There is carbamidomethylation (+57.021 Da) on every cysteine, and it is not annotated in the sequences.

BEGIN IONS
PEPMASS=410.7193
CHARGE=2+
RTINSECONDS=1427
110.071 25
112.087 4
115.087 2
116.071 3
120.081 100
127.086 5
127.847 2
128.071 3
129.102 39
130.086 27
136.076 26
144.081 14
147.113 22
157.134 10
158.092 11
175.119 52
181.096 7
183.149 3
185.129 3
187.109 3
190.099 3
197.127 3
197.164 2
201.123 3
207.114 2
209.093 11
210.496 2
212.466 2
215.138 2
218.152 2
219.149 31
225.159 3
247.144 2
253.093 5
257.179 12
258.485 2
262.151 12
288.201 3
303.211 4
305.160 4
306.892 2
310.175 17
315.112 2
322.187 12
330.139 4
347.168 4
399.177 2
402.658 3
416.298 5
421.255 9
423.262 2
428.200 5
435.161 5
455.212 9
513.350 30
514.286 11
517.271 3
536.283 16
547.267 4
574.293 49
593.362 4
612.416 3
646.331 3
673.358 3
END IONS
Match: FVGGIGDR (confident)
Formula: C36H57N11O11 | Calculated monoisotopic mass: 819.4239 Da | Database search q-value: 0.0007 | Species: Phaeodactylum tricornutum | Neutral mass: 819.424 Da | Order taken from the database: G4-I5, G6-D7
Ions assigned: 112.087 (Imm-R-NH3) | 120.081 (Imm-F) | 158.092 (y(1)-NH3) | 175.119 (y(1)) | 219.149 (a(2)) | 247.144 (b(2)) | 330.139 (y(3)-NH3) | 347.168 (y(3)) | 517.271 (y(5)) | 574.293 (y(6)) | 673.358 (y(7))

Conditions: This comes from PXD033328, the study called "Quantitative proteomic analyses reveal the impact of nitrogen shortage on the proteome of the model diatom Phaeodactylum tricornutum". The material is from Phaeodactylum tricornutum. Sample details: strain: Pt1 CCMP2561; material: cells; time: 7 days. The protease used was trypsin. Acquisition: HCD on Q Exactive HF.